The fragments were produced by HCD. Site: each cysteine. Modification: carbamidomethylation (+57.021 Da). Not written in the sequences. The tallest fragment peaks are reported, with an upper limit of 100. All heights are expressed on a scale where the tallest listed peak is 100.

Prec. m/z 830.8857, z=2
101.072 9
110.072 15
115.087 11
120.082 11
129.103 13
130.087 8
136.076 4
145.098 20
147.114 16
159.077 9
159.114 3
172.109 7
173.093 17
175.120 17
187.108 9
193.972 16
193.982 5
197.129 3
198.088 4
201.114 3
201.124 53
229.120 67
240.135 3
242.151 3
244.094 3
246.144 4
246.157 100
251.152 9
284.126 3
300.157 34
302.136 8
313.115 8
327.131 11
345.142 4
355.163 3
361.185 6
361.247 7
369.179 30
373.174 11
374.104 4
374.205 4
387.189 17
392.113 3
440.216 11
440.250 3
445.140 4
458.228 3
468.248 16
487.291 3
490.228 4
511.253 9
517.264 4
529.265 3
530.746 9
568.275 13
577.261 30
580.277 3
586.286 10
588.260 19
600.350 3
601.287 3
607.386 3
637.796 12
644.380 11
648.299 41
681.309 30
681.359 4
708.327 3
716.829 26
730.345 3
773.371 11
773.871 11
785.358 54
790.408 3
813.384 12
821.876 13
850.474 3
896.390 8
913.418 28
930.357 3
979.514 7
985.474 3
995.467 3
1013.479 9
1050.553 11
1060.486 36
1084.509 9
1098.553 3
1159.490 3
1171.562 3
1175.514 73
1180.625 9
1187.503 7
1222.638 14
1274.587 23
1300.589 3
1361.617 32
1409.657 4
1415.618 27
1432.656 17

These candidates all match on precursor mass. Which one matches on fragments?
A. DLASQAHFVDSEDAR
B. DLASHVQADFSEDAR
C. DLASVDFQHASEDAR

DLASVDFQHASEDAR (C). b and y ions matched: 19 for A, 18 for B and 27 for C.

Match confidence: 0.99
Marked peaks: 101.072 (imm(Q)), 110.072 (imm(H)), 120.082 (imm(F)), 159.077 (internal AS), 159.114 (internal SV-CO), 175.120 (y1), 187.108 (internal SV), 201.124 (a2), 229.120 (b2), 246.157 (y2), 284.126 (internal SVD-H2O), 300.157 (b3), 302.136 (internal SVD), 361.185 (y3), 369.179 (b4-H2O), 373.174 (internal ASVD), 387.189 (b4), 468.248 (b5-H2O), 490.228 (y4), 530.746 (y9(2+)), 577.261 (y5), 588.260 (y10(2+)), 601.287 (b6), 637.796 (y11(2+)), 648.299 (y6), 681.309 (y12(2+)), 716.829 (y13(2+)), 730.345 (b7-H2O), 773.371 (y14(2+)), 773.871 (y14(2+)+i), 785.358 (y7), 821.876 (parent-H2O(2+)), 896.390 (y8-NH3), 913.418 (y8), 985.474 (a9), 995.467 (b9-H2O), 1013.479 (b9), 1060.486 (y9), 1084.509 (b10), 1175.514 (y10), 1274.587 (y11), 1300.589 (b12), 1361.617 (y12), 1415.618 (b13), 1432.656 (y13)